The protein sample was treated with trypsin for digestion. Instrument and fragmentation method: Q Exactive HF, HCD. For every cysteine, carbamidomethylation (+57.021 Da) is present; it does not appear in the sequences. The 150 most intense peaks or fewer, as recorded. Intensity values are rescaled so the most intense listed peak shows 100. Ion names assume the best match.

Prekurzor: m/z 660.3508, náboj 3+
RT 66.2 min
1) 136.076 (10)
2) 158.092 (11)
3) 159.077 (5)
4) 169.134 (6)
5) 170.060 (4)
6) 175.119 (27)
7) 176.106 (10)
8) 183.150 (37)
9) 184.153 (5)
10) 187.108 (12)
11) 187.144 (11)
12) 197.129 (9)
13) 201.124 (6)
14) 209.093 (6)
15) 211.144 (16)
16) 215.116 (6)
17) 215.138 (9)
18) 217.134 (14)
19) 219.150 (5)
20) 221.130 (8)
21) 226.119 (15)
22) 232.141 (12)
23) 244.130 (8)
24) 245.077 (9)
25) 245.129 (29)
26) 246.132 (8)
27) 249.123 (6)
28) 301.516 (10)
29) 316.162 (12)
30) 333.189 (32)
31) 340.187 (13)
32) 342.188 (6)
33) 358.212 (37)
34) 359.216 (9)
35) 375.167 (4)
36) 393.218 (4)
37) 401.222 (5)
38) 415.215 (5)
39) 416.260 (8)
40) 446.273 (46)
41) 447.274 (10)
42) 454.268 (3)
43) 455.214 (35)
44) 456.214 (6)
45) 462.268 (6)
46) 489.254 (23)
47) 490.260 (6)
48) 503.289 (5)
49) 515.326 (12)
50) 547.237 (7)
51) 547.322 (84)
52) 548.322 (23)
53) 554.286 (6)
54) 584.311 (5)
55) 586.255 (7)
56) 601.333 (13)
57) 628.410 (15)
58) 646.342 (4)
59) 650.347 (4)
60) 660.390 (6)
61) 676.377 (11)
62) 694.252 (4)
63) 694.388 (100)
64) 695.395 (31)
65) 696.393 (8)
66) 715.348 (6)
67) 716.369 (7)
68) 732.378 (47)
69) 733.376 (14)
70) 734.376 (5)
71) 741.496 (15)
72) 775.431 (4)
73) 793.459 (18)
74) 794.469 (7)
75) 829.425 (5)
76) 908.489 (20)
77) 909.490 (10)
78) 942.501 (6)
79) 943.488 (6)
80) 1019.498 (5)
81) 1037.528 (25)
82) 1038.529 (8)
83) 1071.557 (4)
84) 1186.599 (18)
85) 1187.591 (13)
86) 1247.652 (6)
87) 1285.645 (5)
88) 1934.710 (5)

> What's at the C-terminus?
R (arginine).

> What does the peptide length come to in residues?
17 residues in total.

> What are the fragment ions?
y1 175.12; y2 232.14; y3 333.19; y4 446.27; y5 547.32; y6 694.39; y7 793.46; y8 908.49; y9 1037.53; y11 1247.65; b2 244.13; b5 601.33; b6 732.38; b7 829.43; b7^2+ 415.22; b8 942.50; b9 1071.56; b10 1186.60; b11 1285.65; y1-17 158.09; y2-17 215.12; y3-17 316.16; y6-18 676.38; b2-18 226.12; b5-17 584.31; b6-17 715.35; int(TG) 159.08; int(PI-28) 183.15; int(TI-28) 187.14; int(TI-18) 197.13; int(PI) 211.14; int(TI) 215.14; int(PF-28) 217.13; int(FT-28) 221.13; int(ED) 245.08; int(PF) 245.13; int(FT) 249.12; int(PIE) 340.19; int(LMP) 342.19; int(PFL) 358.21; int(PIED) 455.21; int(PFLM) 489.25; int(PIEDV) 554.29; int(PI-28) iso1 184.15; int(PF) iso1 246.13; int(PFL) iso1 359.22; y4 iso1 447.27; int(PIED) iso1 456.21; int(PFLM) iso1 490.26; y5 iso1 548.32; y6 iso1 695.40; y6 iso2 696.39; b6 iso1 733.38; b6 iso2 734.38; y7 iso1 794.47; y8 iso1 909.49; y9 iso1 1038.53

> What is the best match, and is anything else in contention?
DKPFLMPIEDVFTITGR 99%

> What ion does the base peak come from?
The peak at m/z 694.388 belongs to y6, i.e. the last 6 residues (FTITGR), charge 1+.